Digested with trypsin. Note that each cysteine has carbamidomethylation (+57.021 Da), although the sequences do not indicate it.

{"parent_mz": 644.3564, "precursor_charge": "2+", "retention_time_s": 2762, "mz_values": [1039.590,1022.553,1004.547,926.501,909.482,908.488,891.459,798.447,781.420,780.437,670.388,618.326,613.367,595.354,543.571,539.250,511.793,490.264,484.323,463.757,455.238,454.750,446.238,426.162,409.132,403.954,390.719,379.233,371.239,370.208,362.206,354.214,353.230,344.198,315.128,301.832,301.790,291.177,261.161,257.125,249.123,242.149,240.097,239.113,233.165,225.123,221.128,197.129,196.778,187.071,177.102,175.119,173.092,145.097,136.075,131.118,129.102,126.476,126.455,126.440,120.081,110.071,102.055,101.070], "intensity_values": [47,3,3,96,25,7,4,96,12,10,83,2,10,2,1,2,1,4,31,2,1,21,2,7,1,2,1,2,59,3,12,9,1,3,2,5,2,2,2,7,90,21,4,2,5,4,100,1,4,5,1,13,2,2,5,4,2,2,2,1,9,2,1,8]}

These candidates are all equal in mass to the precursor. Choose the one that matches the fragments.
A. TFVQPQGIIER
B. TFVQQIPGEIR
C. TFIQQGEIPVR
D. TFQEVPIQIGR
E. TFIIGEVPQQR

C = TFIQQGEIPVR. The counts of b and y ions that match are 3 for A, 3 for B, 13 for C, 3 for D and 6 for E.

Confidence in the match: very strong, 99%
Fragment assignments: 221.128 = a2, 926.501 = y8, 798.447 = y7, 249.123 = b2, 670.388 = y6, 371.239 = y3, 1039.590 = y9, 484.323 = y4, 909.482 = y8-NH3, 454.750 = y8-H2O++, 242.149 = int IQ, 175.119 = y1, 362.206 = b3, 781.420 = y7-NH3, 613.367 = y5, 780.437 = y7-H2O, 120.081 = immonium F, 354.214 = y3-NH3, 101.070 = immonium Q, 908.488 = y8-H2O, 257.125 = int QQ, 233.165 = int FI-CO, 187.071 = int GE, 490.264 = b4, 344.198 = b3-H2O, 370.208 = int IQQ, 1022.553 = y9-NH3, 618.326 = b5, 463.757 = y8++, 595.354 = y5-H2O, 261.161 = int FI, 315.128 = int QGE, 102.055 = immonium E, 455.238 = y8-NH3++, 353.230 = y3-H2O, 390.719 = y7-H2O++, 197.129 = int PV